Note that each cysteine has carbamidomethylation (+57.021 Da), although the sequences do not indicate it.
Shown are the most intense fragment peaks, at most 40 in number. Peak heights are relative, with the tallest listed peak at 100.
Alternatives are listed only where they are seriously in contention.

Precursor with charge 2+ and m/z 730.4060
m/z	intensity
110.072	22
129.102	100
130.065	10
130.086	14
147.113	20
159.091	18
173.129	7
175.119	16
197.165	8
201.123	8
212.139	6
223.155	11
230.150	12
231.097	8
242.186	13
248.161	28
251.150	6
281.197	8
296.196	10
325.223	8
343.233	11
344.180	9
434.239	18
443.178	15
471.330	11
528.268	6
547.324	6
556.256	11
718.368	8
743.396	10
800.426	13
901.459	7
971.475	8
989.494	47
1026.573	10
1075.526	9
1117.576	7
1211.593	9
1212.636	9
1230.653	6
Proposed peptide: KTLKPDTEIWTK
Confidence: 0.90
Monoisotopic mass: 1458.8082 Da; Precursor error: -7.4 ppm; Intensity explained: 65%; Protein match: DUF636 domain-containing protein (NCU01424, Q1K6L7); Location: 107-118; Protein's organism: Neurospora crassa; Precursor neutral mass: 1458.797 Da
Labelled peaks: 147.11 y1 +K; 248.16 y2 +T; 434.24 y3 +W; 547.32 y4 +I; 989.49 y8; 1117.58 y9 +K; 230.15 b2 +KT; 343.23 b3 +L; 471.33 b4 +K; 1026.57 b9; 129.10 y1-H2O; 130.09 y1-NH3; 971.48 y8-H2O; 212.14 b2-H2O; 325.22 b3-H2O; 231.10 int TE; 242.19 int LK; 344.18 int TEI; 443.18 int PDTE; 159.09 Imm-W

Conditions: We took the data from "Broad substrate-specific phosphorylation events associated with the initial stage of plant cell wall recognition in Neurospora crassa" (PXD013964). In terms of species, the sample is from Neurospora crassa. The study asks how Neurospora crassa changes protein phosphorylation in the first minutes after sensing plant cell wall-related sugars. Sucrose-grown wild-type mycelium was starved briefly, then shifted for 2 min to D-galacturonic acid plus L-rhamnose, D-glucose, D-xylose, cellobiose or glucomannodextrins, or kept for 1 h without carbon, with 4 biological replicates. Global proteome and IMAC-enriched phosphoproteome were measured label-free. The sample: strain: FGSC 2489; genotype: wild type; medium: Vogel's salts, pre-grown on 2% sucrose; treatment: glucomannodextrins; dose: 2 mM; time: 2 minute. For digestion, trypsin was used. Acquisition was done on Q Exactive.